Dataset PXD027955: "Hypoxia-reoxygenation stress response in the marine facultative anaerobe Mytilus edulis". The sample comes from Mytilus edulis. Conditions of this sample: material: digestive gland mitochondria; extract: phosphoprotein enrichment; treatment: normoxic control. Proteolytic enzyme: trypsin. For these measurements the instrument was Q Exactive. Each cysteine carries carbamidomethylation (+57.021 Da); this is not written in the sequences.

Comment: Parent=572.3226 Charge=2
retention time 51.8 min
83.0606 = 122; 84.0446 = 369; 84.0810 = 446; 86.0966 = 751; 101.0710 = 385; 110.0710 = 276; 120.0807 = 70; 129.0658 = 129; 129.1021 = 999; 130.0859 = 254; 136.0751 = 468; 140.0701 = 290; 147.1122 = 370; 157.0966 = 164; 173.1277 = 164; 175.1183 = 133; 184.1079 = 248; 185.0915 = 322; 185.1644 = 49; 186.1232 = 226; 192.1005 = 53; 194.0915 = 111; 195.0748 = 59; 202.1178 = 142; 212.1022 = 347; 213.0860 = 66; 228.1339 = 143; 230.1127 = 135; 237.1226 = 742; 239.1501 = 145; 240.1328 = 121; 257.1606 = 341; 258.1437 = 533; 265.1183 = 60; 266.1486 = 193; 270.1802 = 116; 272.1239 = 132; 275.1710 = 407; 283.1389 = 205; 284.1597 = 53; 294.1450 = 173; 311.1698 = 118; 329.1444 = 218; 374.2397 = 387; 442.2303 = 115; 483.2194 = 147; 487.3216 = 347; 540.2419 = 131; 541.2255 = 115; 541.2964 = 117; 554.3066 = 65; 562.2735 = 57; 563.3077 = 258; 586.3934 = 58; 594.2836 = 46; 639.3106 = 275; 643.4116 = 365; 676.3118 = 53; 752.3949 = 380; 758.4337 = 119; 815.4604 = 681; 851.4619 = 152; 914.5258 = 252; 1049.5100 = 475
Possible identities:
  QTVGDGVLVQK [confident, 99%]
Calculated monoisotopic mass: 1142.6295 Da; Precursor error: +1.0 ppm; Share of listed intensity explained: 64%; Bond coverage: 9 of 10; Source protein: Succinate--CoA ligase [GDP-forming] subunit beta, mitochondrial (MEDL_56265, A0A8S3UPA7); Residues: 124-134; Protein's organism: Mytilus edulis; Neutral mass: 1142.631 Da
Peak identities: Imm-Q-17 at 84.04 | Imm-K-17 at 84.08 | Imm-L/I at 86.10 | a1 at 101.07 | y1-18 at 129.10 | y1-17 at 130.09 | y1 at 147.11 | int VG at 157.10 | a2 at 202.12 | b2-18 at 212.10 | b2-17 at 213.09 | int VQ at 228.13 | b2 at 230.11 | y2-18 at 257.16 | y2-17 at 258.14 | int GVL at 270.18 | int VGD at 272.12 | y2 at 275.17 | b3-18 at 311.17 | int VGDG at 329.14 | y3 at 374.24 | b5-18 at 483.22 | y4 at 487.32 | b6-18 at 540.24 | b6-17 at 541.23 | y5 at 586.39 | b7-18 at 639.31 | y6 at 643.41 | b8-18 at 752.39 | y7 at 758.43 | y8 at 815.46 | b9-18 at 851.46 | y9 at 914.53